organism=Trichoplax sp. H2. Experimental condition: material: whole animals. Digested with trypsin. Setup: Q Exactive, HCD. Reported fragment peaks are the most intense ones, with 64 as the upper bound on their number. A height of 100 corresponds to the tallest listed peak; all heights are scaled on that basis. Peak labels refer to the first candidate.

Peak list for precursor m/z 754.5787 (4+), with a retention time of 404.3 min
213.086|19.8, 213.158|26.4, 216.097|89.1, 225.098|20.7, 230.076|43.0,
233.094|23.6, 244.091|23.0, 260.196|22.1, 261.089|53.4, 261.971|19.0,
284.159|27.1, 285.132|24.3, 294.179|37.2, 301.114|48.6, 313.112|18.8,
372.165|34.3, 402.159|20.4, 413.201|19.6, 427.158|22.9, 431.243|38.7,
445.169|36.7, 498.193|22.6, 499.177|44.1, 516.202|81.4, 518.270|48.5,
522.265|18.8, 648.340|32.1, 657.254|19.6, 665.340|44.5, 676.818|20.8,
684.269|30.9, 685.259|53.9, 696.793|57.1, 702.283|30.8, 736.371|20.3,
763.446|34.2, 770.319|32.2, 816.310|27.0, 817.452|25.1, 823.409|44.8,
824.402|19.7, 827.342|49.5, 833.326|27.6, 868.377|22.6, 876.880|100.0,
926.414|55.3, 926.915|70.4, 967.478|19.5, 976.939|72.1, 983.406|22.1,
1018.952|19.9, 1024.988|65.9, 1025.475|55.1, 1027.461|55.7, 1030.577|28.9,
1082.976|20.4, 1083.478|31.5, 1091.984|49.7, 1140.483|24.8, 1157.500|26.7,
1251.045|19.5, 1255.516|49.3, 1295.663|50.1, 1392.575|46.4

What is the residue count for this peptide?
26 residues in total.

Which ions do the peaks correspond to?
876.880 → y15^2
216.097 → b2
516.202 → b5
976.939 → y17^2
926.915 → y16^2 13C
696.793 → y12^2
1027.461 → y18^2
926.414 → y16^2
1025.475 → y9
685.259 → b6-17
261.089 → ME internal
1091.984 → y19^2
827.342 → y14^2
1255.516 → y11
301.114 → DNA internal
518.270 → y4
1392.575 → y12
823.409 → y7
665.340 → y5
499.177 → b5-17
230.076 → DN internal
431.243 → y3
294.179 → y2
445.169 → b4
372.165 → NAW internal
770.319 → y13^2
1083.478 → y19-17^2
684.269 → b6-18
702.283 → b6
833.326 → b7
1157.500 → y20^2
1140.483 → y10
285.132 → FH internal
233.094 → ME-28 internal
427.158 → b4-18
868.377 → y15-17^2
498.193 → b5-18
225.098 → SH internal
402.159 → TDNA internal
1082.976 → y19-18^2
736.371 → y6
1018.952 → y18-17^2
313.112 → b3-18

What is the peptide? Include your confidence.
#1 NTDNAWMETTVVNFHDDSDSAFSHFK	almost certain, 99%

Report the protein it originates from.
Nudix hydrolase domain-containing protein (TRIADDRAFT_30196, B3S685, Trichoplax adhaerens), residues 221 to 246.

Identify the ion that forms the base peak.
Ion y15^2 is the peak at m/z 876.880: the last 15 residues (VNFHDDSDSAFSHFK), charge 2+.